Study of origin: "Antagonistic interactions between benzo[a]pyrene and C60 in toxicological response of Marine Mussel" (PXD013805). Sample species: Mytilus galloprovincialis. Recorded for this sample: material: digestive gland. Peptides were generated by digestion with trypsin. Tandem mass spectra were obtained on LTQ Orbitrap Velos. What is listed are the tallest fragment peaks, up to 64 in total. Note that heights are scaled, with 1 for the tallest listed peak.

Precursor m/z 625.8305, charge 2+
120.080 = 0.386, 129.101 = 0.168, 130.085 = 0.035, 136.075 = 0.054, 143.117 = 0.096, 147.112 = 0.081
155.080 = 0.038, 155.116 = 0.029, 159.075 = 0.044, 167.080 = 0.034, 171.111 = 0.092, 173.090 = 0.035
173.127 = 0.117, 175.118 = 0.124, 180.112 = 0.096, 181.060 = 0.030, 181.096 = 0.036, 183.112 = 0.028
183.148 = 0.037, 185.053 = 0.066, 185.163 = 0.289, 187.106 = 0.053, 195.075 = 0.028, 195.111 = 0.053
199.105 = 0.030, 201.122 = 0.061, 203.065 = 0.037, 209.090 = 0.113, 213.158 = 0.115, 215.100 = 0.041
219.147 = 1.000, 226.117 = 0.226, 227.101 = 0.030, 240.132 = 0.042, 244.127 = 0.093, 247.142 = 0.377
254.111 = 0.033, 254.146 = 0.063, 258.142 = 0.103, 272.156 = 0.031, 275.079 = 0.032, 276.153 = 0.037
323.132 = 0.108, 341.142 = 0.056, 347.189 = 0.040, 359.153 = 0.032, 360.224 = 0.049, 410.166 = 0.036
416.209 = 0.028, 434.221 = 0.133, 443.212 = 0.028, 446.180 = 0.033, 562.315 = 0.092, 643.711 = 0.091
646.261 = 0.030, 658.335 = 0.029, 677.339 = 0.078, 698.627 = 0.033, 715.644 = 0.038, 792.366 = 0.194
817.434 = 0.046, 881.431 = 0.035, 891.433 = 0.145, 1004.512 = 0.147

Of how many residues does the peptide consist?
11 amino acid residues.

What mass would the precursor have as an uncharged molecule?
Mass (neutral) 1249.646 Da, computed as (m/z − 1.00728) × 2.

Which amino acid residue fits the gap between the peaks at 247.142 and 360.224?
Observed 113.082, residue mass 113.084, matched to leucine or isoleucine (L/I).

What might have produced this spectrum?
{"FVLVDDKSAEK": "firm, 99%"}

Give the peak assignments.
imm. F 120.08, y1-H2O 129.10, y1-NH3 130.09, y1 147.11, int(SA) 159.08, int(VL-CO) 185.16, int(VD-CO) 187.11, int(VL) 213.16, int(VD) 215.10, a2 219.15, int(DK) 244.13, b2 247.14, y2-H2O 258.14, y2 276.15, y3 347.19, int(DDK) 359.15, b3 360.22, y4-H2O 416.21, y4 434.22, int(LVDD) 443.21, y5 562.32, y6 677.34, y7 792.37, b7 817.43, y8 891.43, y9 1004.51

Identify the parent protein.
Uncharacterized protein (MGAL_10B077567, A0A8B6HIV7), residues 571 to 581.

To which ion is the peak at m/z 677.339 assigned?
The signal at m/z 677.339 corresponds to y6, namely the last 6 residues (DKSAEK), charge 1+.

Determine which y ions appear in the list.
y1, y2, y3, y4, y5, y6, y7, y8 and y9.